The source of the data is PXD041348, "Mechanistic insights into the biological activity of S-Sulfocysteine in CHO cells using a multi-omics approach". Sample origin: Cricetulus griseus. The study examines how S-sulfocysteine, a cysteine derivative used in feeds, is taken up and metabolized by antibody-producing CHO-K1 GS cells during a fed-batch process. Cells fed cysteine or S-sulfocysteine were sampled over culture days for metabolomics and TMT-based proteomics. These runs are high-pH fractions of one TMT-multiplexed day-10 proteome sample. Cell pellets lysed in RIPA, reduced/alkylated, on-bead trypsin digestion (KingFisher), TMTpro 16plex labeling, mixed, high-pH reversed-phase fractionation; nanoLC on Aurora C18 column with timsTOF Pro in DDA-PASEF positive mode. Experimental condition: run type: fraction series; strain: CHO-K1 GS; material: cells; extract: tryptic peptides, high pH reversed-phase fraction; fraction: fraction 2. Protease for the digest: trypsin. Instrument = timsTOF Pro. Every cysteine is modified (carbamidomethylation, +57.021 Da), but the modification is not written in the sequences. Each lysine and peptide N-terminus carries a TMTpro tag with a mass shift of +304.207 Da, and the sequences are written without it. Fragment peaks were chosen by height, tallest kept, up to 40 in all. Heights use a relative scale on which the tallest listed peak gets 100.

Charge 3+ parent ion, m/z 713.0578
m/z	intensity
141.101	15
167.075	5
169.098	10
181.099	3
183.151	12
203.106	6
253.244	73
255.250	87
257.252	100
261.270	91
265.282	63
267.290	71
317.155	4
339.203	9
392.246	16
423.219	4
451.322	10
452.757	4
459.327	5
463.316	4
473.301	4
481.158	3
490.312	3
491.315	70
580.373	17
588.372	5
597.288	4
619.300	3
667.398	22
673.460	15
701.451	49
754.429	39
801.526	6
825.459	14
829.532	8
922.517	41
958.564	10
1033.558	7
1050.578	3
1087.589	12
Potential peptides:
#1 SVPIQEEQPASSEK: very high
Molecular formula: C80[13C]14H155N19[15N]4O32 | Precursor mass error: -2.1 ppm | Cleavages seen: 12 of 13 | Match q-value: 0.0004 | Taxon: Cricetulus griseus | Precursor neutral mass: 2136.152 Da
Fragment assignments:
491.315 b2
701.451 b4
922.517 y6
754.429 y4
667.398 y3
580.373 y2
392.246 b1
673.460 a4
825.459 y5
1087.589 b7
451.322 y1
958.564 b6
339.203 int(PIQ)
1033.558 y7-NH3
588.372 b3
473.301 b2-H2O
463.316 a2
452.757 y6-H2O^2
597.288 int(PIQEE)
1050.578 y7